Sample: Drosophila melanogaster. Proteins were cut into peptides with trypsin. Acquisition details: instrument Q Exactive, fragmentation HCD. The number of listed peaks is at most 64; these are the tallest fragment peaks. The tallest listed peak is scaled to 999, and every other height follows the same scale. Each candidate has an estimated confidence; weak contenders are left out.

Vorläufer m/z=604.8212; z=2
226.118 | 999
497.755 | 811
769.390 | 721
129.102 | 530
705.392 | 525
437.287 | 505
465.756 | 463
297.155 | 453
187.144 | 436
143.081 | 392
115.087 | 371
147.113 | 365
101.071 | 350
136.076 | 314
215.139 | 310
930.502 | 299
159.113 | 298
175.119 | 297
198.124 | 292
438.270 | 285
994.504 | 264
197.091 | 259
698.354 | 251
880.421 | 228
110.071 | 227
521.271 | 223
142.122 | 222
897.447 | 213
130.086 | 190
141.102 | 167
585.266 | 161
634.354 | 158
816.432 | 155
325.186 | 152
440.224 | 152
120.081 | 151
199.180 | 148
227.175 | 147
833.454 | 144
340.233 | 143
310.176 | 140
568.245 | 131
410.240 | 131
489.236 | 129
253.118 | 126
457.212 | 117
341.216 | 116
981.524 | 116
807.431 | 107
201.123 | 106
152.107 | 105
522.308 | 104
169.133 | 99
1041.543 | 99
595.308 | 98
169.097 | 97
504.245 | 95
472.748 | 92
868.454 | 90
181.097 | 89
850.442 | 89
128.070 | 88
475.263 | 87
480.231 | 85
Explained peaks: 101.071 Q immonium, 129.102 y1-H2O, 130.086 y1-NH3, 136.076 Y immonium, 147.113 y1, 187.144 a2, 215.139 b2, 297.155 int PQA, 310.176 y2, 410.240 int PQAI, 457.212 y3, 465.756 y8-CH4SO++, 497.755 y8++, 521.271 y4-CH4SO, 568.245 y4-NH3, 585.266 y4, 634.354 y5-CH4SO, 698.354 y5, 705.392 y6-CH4SO, 769.390 y6, 833.454 y7-CH4SO, 880.421 y7-NH3, 897.447 y7, 930.502 y8-CH4SO, 994.504 y8
Interpretation: LTPQAIQM(+15.99)YK (confident)
Mods: oxidation on M8
Calculated mass: 1207.6271 Da
Bonds covered: 8 of 9